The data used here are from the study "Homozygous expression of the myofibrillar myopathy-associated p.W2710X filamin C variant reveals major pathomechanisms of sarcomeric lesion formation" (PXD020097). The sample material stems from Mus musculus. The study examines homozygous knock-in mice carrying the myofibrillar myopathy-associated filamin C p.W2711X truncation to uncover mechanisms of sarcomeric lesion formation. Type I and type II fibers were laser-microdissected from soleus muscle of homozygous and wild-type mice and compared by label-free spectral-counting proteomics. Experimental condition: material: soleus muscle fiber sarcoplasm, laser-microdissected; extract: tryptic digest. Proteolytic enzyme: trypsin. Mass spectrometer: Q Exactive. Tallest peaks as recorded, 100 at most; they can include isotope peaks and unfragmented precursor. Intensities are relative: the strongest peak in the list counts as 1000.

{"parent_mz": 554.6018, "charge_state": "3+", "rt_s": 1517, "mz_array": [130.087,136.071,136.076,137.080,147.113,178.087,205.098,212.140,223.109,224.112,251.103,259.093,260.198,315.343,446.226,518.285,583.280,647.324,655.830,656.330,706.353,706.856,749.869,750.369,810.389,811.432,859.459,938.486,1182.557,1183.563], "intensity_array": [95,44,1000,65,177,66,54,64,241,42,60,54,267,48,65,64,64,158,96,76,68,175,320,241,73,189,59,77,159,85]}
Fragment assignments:
ion	m/z
y1 +K	147.113
y2 +I	260.198
y4 +EE	518.285
y5 +E	647.324
y6 +Y	810.389
y7 +K	938.486
y9 +ED	1182.557
y10++ +K	655.830
y11++ +T	706.353
y12++ +S	749.869
b2 +YS	251.103
y1-NH3	130.087
a2	223.109
internal EE	259.093
internal STKE	446.226
imm(Y)	136.076
imm(Y) isotope	137.080
a2 isotope	224.112
y10++ isotope	656.330
y12++ isotope	750.369
y9 isotope	1183.563
Proposed peptides:
1. YSTKEDKYEEEIK (confident)
Modifications: none
Chemical formula: C73H112N16O28
Theoretical neutral mass: 1660.7832 Da
Intensity explained: 82%
Organism: Mus musculus
Neutral mass: 1660.784 Da
Order not shown by the fragments: E5-D6